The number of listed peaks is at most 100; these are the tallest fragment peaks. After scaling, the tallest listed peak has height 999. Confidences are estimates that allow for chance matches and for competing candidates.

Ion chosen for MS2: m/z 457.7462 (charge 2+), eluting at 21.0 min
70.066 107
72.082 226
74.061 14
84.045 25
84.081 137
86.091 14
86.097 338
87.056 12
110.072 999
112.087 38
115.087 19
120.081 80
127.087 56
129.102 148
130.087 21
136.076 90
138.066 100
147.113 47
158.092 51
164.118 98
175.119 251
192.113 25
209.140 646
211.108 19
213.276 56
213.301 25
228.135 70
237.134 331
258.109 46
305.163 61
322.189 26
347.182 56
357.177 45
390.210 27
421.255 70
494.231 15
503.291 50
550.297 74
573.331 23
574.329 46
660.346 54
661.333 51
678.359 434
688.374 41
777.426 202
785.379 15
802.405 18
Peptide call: HVQDLFR (0.99)
Mods: none | Bond coverage: 5 of 6 | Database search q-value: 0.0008 | Protein: Uncharacterized protein (DPMN_104945, A0A9D4HCF5) | Species: Dreissena polymorpha | Measured neutral mass: 913.478 Da | Residues the ladder does not order: D4-L5
Peak assignments:
72.082	imm(V)
84.045	imm(Q-NH3)
86.097	imm(L/I)
110.072	imm(H)
112.087	imm(R-NH3)
120.081	imm(F)
158.092	y1-NH3
175.119	y1
209.140	a2
228.135	internal-VQ
237.134	b2
305.163	y2-NH3
322.189	y2
347.182	b3-H2O
357.177	internal-QDL
550.297	y4
660.346	y5-H2O
661.333	y5-NH3
678.359	y5
777.426	y6

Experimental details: The sample derives from Dreissena polymorpha. Enzyme: trypsin. The instrument was Q Exactive HF.